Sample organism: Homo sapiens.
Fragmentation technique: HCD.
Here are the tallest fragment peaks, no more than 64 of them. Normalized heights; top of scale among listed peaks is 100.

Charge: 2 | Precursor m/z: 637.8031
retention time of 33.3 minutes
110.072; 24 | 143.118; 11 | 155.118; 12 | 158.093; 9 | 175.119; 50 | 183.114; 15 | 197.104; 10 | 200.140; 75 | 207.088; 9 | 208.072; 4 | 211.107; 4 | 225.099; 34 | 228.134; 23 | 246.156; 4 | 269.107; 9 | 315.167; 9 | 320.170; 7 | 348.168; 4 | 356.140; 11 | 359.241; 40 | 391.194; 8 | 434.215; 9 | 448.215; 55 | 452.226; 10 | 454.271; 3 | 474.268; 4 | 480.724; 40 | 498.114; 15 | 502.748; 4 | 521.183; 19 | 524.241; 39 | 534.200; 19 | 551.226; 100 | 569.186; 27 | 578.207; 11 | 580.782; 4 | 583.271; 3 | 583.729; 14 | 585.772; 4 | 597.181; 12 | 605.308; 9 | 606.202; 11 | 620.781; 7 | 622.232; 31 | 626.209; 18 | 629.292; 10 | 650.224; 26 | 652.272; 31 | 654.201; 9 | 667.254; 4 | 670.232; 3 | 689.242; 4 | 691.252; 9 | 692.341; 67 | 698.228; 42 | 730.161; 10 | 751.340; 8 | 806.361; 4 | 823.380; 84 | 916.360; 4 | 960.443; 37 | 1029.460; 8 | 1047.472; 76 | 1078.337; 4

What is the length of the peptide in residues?
11 residues in total.

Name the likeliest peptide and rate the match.
NISHMSMDIAR (confidence 0.99)

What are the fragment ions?
110.072 H immonium | 158.093 y1-NH3+ | 175.119 y1+ | 197.104 internal SH-CO | 200.140 a2+ | 207.088 internal SH-H2O | 211.107 b2-NH3+ | 225.099 internal SH | 228.134 b2+ | 246.156 y2+ | 269.107 internal HM | 315.167 b3+ | 356.140 internal SHM | 359.241 y3+ | 434.215 b4-H2O+ | 452.226 b4+ | 474.268 y4+ | 480.724 y8++ | 524.241 y9++ | 580.782 y10++ | 583.271 b5+ | 605.308 y5+ | 629.292 prec-NH3++ | 692.341 y6+ | 806.361 y7-NH3+ | 823.380 y7+ | 916.360 b8+ | 960.443 y8+ | 1029.460 b9+ | 1047.472 y9+